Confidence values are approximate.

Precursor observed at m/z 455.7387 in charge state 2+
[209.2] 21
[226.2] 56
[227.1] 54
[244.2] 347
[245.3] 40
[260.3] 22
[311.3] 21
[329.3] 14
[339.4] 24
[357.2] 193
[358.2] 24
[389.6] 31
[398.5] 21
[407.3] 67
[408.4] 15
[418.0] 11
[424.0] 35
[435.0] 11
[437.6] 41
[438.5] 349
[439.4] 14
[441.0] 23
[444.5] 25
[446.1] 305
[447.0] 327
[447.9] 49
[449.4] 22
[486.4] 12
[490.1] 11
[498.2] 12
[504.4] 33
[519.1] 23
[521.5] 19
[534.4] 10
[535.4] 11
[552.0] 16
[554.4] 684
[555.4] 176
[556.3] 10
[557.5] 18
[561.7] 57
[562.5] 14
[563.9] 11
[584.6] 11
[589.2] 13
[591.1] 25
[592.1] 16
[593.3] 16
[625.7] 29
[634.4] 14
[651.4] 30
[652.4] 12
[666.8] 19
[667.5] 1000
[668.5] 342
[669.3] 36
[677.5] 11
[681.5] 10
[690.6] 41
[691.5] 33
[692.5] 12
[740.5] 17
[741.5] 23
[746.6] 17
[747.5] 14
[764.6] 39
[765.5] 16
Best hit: DQIFM[Oxidation]IK [high, 99%]
Mods: oxidation on M5
Theoretical neutral mass: 909.4630 Da
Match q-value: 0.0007
Neutral mass: 909.463 Da
Residues whose order the peaks leave open: none
Marked peaks:
| m/z | ion |
|---|---|
| 667.5 | y5+ |
| 554.4 | y4+ |
| 244.2 | b2+ |
| 668.5 | y5+ isotope |
| 447.0 | prec-H2O++ |
| 357.2 | b3+ |
| 555.4 | y4+ isotope |
| 407.3 | y3+ |
| 226.2 | b2-H2O+ |
| 764.6 | b6+ |
| 504.4 | b4+ |
| 651.4 | b5+ |
| 358.2 | b3+ isotope |
| 339.4 | b3-H2O+ |
| 260.3 | y2+ |
| 398.5 | y6++ |
| 765.5 | b6+ isotope |
| 408.4 | y3+ isotope |
| 652.4 | b5+ isotope |

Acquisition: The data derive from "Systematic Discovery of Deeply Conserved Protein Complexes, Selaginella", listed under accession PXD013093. Source organism: Selaginella moellendorffii. Enzyme used for proteolysis: trypsin. The peptides were measured on Orbitrap Fusion Lumos. Low-resolution MS/MS; allow 0.5 m/z on fragment masses.